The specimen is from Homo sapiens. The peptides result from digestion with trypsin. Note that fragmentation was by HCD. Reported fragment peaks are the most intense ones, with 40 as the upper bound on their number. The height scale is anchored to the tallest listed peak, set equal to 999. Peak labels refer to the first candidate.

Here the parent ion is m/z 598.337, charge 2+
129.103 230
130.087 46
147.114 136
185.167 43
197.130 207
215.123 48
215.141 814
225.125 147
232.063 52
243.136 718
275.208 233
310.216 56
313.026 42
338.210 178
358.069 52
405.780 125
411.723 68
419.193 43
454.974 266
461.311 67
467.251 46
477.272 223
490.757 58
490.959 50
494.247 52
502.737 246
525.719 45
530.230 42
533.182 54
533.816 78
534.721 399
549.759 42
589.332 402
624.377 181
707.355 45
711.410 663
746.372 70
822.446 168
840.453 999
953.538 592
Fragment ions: 129.103 = y1-H2O, 130.087 = y1-NH3, 147.114 = y1, 215.141 = a2, 225.125 = b2-H2O, 243.136 = b2, 275.208 = y2, 338.210 = b3-H2O, 411.723 = y7-H2O 2+, 461.311 = y4, 467.251 = b4-H2O, 477.272 = y8 2+, 533.816 = y9 2+, 589.332 = prec-H2O 2+, 624.377 = y5, 711.410 = y6, 822.446 = y7-H2O, 840.453 = y7, 953.538 = y8
Suggested sequence: ELIESYSVKK 99%
PTMs: none | Share of listed intensity explained: 75% | Bonds covered: 8 of 9 | Neutral mass: 1194.659 Da | Stretches of unproven order: S7-V8